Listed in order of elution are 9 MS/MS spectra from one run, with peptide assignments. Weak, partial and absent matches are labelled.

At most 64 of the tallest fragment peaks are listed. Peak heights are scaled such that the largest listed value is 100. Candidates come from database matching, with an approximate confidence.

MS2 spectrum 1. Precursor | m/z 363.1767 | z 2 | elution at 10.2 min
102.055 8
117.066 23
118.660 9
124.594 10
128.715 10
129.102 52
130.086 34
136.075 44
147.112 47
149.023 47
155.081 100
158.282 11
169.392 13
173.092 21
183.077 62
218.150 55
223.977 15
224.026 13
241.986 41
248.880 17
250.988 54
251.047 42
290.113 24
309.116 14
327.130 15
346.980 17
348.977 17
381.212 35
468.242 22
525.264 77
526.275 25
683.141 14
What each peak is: 147.112 [y1 +K]; 218.150 [y2 +A]; 381.212 [y3 +Y]; 468.242 [y4 +S]; 525.264 [y5 +G]; 129.102 [y1-18]; 130.086 [y1-17]; 183.077 [b2-18]; 327.130 [b4-18]; 102.055 [a1]; 173.092 [a2]; 136.075 [immonium Y]
Likeliest peptide: EAGSYAK, 95%
Precursor mass error: -0.4 ppm
Organism: Vibrio cholerae
Neutral mass: 724.339 Da

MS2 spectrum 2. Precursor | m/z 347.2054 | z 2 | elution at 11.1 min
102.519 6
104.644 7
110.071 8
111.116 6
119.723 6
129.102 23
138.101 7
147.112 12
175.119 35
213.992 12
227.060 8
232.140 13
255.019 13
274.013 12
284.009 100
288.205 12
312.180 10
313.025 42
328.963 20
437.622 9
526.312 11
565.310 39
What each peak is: nothing assigned
Likeliest peptide: unknown
Neutral mass: 692.396 Da

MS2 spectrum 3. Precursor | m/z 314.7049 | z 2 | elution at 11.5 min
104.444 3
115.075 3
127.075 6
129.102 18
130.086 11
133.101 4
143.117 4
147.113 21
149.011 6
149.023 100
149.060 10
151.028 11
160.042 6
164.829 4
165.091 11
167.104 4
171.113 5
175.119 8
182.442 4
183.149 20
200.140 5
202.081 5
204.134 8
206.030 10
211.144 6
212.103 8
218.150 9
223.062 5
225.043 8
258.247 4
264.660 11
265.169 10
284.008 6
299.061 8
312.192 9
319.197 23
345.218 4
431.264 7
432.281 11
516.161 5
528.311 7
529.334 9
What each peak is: nothing assigned
Likeliest peptide: unassigned
Neutral mass: 627.395 Da

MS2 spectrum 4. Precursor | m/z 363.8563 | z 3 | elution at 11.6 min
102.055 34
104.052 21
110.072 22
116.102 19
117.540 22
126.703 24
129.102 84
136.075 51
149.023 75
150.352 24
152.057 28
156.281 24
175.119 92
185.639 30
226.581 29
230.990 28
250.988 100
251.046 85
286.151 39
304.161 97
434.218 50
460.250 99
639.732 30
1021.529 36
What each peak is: nothing assigned
Likeliest peptide: none found
Neutral mass: 1088.547 Da

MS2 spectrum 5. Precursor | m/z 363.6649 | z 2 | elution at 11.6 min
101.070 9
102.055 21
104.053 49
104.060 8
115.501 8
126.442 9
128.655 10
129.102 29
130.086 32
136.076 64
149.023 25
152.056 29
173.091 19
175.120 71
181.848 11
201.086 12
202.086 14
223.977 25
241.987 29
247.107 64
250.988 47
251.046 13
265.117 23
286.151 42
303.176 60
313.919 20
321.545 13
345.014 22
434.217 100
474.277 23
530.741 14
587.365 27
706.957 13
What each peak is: nothing assigned
Likeliest peptide: unknown
Neutral mass: 725.315 Da

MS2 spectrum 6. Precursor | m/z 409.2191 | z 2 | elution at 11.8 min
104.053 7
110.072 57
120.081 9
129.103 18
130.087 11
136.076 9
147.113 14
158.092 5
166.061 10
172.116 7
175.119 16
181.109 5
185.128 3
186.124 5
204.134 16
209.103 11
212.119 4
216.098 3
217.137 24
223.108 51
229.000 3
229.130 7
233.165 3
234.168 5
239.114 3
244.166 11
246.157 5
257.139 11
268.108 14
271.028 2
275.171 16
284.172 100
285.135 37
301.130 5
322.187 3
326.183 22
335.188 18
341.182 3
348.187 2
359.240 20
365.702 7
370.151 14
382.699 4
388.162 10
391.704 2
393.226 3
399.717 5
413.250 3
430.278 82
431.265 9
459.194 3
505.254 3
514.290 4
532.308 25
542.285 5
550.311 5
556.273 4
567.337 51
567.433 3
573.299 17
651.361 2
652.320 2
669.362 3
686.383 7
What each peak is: 175.119 [y1 +R]; 246.157 [y2 +A]; 359.240 [y3 +L]; 430.278 [y4 +A]; 567.337 [y5 +H]; 284.172 [y5^2]; 365.702 [y6^2 +Y]; 388.162 [b3 +SYH]; 459.194 [b4 +A]; 158.092 [y1-17]; 229.130 [y2-17]; 413.250 [y4-17]; 550.311 [y5-17]; 370.151 [b3-18]; 223.108 [a2]; 181.109 [internal HA-28]; 185.128 [internal AL]; 209.103 [internal HA]; 301.130 [internal YH]; 322.187 [internal HAL]; 393.226 [internal HALA]; 110.072 [immonium H]; 136.076 [immonium Y]
Likeliest peptide: SYHALAR, 98%
Precursor mass error: -0.7 ppm
Organism: Vibrio cholerae
Neutral mass: 816.424 Da

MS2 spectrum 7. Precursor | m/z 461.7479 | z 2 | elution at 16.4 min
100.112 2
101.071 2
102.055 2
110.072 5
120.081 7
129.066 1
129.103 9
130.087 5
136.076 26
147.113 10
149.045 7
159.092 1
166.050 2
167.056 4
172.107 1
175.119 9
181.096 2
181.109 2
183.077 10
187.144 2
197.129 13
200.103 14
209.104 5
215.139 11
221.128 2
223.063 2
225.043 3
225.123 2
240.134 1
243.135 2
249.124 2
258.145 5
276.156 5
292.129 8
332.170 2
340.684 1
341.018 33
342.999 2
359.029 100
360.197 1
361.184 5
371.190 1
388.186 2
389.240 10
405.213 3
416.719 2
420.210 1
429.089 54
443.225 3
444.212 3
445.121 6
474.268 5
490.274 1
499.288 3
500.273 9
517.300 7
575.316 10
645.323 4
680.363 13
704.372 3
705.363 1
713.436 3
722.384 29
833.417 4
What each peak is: 147.113 [y1 +K]; 276.156 [y2 +E]; 389.240 [y3 +L]; 517.300 [y4 +Q]; 680.363 [y5 +Y]; 340.684 [y5^2]; 243.135 [b2 +EL]; 129.103 [y1-18]; 130.087 [y1-17]; 258.145 [y2-18]; 499.288 [y4-18]; 500.273 [y4-17]; 332.170 [y5-17^2]; 225.123 [b2-18]; 388.186 [b3-18]; 102.055 [a1]; 215.139 [a2]; 371.190 [internal QLE]; 405.213 [internal LYQ]; 101.071 [immonium Q]; 136.076 [immonium Y]
Likeliest peptide: ELYQLEK, 90%
Precursor mass error: +0.5 ppm
Organism: Vibrio cholerae
Neutral mass: 921.481 Da

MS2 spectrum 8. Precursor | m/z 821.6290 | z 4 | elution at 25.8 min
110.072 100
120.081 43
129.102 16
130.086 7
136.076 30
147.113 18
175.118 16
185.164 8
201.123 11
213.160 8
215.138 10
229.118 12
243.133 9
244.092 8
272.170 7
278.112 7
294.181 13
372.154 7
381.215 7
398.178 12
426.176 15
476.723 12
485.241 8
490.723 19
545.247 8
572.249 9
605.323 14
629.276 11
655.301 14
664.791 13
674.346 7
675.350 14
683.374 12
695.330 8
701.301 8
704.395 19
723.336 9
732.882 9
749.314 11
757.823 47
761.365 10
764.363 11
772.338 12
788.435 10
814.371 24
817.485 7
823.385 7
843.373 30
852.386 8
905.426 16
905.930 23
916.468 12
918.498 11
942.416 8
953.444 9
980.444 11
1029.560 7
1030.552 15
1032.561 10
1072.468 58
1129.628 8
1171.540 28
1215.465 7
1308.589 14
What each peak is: nothing assigned
Likeliest peptide: no reliable match
Neutral mass: 3282.487 Da
A peptide near this m/z would explain some peaks: SSNHFGAAAHYNAADIVTFHVGYENNSNFK, 4+, precursor 821.38. Ions: 147.113 [y1]; 294.181 [y2]; 426.176 [b4]; 701.301 [b7]; 772.338 [b8]; 843.373 [b9]; 852.386 [y7]; 1072.468 [y9]; 1171.540 [y10]; 1308.589 [y11]

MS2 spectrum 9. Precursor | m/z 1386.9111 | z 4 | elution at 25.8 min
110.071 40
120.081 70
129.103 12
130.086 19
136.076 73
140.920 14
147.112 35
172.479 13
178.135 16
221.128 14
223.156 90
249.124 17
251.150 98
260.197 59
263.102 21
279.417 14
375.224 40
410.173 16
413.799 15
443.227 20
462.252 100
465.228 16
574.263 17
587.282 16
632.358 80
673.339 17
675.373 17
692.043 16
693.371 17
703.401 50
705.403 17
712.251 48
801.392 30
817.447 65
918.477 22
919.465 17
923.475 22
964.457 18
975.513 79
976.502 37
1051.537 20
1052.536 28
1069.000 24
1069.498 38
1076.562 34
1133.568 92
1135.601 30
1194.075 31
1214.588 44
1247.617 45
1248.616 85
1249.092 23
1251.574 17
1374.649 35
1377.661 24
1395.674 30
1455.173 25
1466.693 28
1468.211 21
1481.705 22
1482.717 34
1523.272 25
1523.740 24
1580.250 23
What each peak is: nothing assigned
Likeliest peptide: no confident match
Neutral mass: 5543.615 Da

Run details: Sample from Vibrio cholerae O1 biovar El Tor str. N16961. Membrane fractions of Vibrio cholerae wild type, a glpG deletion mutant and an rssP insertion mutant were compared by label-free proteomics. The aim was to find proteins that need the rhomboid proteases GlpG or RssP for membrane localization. Recorded for this sample: strain: N16961; material: membrane fraction; fraction: gel band 10. The protein sample was treated with trypsin for digestion. Run on Orbitrap Fusion Lumos.